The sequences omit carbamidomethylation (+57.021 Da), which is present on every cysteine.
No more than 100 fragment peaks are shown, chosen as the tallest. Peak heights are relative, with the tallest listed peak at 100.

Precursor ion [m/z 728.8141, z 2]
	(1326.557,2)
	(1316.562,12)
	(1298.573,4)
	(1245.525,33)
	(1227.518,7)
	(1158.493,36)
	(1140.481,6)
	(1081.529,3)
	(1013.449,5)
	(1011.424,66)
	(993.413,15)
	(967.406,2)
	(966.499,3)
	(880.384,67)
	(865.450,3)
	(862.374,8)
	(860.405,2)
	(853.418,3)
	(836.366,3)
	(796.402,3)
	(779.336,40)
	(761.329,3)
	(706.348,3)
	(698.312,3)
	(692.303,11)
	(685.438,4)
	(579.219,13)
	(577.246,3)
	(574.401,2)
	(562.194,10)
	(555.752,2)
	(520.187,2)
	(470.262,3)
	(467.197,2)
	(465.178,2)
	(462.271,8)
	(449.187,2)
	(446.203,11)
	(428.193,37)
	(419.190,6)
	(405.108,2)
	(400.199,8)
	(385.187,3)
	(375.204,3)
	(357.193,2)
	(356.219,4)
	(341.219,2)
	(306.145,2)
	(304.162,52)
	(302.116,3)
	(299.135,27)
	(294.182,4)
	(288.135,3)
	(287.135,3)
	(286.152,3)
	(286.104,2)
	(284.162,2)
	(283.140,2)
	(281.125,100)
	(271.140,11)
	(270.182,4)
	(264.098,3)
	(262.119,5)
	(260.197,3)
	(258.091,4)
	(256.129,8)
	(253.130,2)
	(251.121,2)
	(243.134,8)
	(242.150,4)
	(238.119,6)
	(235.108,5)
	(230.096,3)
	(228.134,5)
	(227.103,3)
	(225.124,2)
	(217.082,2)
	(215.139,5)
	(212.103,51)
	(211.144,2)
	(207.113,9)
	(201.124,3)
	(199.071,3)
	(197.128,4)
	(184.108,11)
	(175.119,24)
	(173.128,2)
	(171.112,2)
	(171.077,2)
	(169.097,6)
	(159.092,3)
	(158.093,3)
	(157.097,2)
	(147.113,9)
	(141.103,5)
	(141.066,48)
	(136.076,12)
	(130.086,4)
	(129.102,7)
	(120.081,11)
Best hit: [Carbamyl]-PASFMTSICDER (very strong)
Elemental formula: C59H93N17O22S2 | Bond coverage: 11 of 11 | From protein: ATP-citrate synthase (ACLY, P53396) | Residues: 837-848 | Organism: Homo sapiens | Residues whose order the peaks leave open: none
Annotation:
175.119  y1+
304.162  y2+
419.190  y3+
579.219  y4+
692.303  y5+
779.336  y6+
880.384  y7+
1011.424  y8+
1158.493  y9+
1245.525  y10+
1316.562  y11+
141.066  b1+
212.103  b2+
299.135  b3+
446.203  b4+
577.246  b5+
158.093  y1-NH3+
286.152  y2-H2O+
287.135  y2-NH3+
562.194  y4-NH3+
761.329  y6-H2O+
862.374  y7-H2O+
993.413  y8-H2O+
1140.481  y9-H2O+
1227.518  y10-H2O+
281.125  b3-H2O+
428.193  b4-H2O+
860.405  b8-H2O+
184.108  a2+
271.140  a3+
173.128  internal SI-CO
201.124  internal SI
207.113  internal SF-CO
235.108  internal SF
288.135  internal ASF-H2O
306.145  internal ASF
405.108  internal CDE
467.197  internal SFMT
120.081  Imm-F

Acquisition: Species: Homo sapiens. The sample: clinical group: histologically normal; time: adult; material: monocytes; extract: basic reversed-phase peptide fractionation; method: basic reversed-phase fractionation, LTQ Orbitrap Elite; fraction: 14. Peptides were produced with trypsin as the protease. Fragmentation: HCD.